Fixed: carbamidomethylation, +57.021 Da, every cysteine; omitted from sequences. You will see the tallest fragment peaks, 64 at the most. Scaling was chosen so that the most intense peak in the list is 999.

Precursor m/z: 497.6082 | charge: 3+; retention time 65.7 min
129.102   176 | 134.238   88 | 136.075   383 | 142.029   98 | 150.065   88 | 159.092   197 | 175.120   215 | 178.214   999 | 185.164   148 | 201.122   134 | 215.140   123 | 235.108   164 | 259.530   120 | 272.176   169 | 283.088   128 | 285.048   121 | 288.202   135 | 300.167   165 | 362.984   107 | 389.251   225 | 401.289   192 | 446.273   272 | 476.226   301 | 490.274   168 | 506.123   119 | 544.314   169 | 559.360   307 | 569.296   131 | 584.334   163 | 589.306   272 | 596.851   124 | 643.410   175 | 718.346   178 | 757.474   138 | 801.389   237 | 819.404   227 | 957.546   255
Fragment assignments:
y1 +R 175.120
y2 +I 288.202
y3 +L 401.289
y5 +NK(gg) 757.474
y7 +AE 957.546
b2 +WL 300.167
a2 272.176
Imm-Y 136.075
Imm-W 159.092
Best match: WLAYAENK(gg)LIR
How sure: almost certain, 99%
PTMs: a diglycine remnant of ubiquitin on K8
Chemical formula: C69H107N19O18
Calculated monoisotopic mass: 1489.8041 Da
Error: -0.9 ppm
Intensity explained: 25%
Cleavages seen: 6 of 10
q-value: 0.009
Protein's organism: Homo sapiens
Neutral mass: 1489.803 Da

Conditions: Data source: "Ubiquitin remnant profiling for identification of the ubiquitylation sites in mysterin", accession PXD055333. The sample under study is from Homo sapiens. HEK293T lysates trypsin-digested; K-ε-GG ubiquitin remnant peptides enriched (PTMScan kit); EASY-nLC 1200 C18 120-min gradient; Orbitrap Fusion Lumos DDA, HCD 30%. Conditions of this sample: strain: HEK293T; material: cells; genotype: mysterin wild type overexpression; extract: K-ε-GG ubiquitin remnant peptide enrichment. Protease: trypsin. The instrument was Orbitrap Fusion Lumos, and the fragmentation method was HCD.